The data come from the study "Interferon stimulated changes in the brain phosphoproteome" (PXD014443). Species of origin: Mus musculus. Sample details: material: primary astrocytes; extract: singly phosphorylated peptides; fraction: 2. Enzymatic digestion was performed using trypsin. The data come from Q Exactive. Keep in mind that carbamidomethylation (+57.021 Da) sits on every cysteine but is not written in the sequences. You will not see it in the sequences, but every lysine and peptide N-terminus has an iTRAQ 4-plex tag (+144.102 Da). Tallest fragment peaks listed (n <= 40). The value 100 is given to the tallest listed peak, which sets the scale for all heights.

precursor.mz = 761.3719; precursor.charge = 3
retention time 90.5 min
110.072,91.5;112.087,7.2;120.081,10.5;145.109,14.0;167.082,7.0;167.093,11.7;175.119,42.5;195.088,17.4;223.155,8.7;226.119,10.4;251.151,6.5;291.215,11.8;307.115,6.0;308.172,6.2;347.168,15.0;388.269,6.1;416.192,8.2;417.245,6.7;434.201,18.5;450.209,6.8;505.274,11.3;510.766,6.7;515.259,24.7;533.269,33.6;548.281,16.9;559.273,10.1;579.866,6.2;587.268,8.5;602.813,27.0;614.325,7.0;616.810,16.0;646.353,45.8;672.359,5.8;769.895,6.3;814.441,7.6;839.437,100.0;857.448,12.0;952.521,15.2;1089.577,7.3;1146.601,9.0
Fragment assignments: 175.119 -> y1, 417.245 -> y3, 347.168 -> b2, 434.201 -> b3, 533.269 -> b4, 646.353 -> b5, 814.441 -> b7, 548.281 -> b10²⁺, 616.810 -> b11²⁺, 614.325 -> y6-H3PO4, 839.437 -> y8-H3PO4, 952.521 -> y9-H3PO4, 1089.577 -> y10-H3PO4, 1146.601 -> y11-H3PO4, 769.895 -> y15-H3PO4²⁺, 416.192 -> b3-H2O, 515.259 -> b4-H2O, 510.766 -> b9-H2O²⁺, 505.274 -> a4, 167.093 -> int. HG-CO, 195.088 -> int. HG, 223.155 -> int. HL-CO, 226.119 -> int. PQ, 251.151 -> int. HL, 308.172 -> int. GHL, 450.209 -> int. PASHG, 587.268 -> int. PASHGH, 110.072 -> immonium H, 112.087 -> immonium R-NH3, 145.109 -> whole tag
Top hit: SDSVLPASHGHLPQAGS[Phospho]LER
Est. probability: 99%
Modified residues: phosphorylation on S17 | Elemental formula: C91[13C]3H153N29[15N]O34P | Precursor error: -1.5 ppm | Backbone bonds with an ion: 9 of 19 | Protein: Misshapen-like kinase 1 (Mink1, Q9JM52) | Residues: 713-732 | Neutral mass: 2281.094 Da | Order taken from the database: S1-D2, P6-A7, S8-G10, L12-S17, L18-E19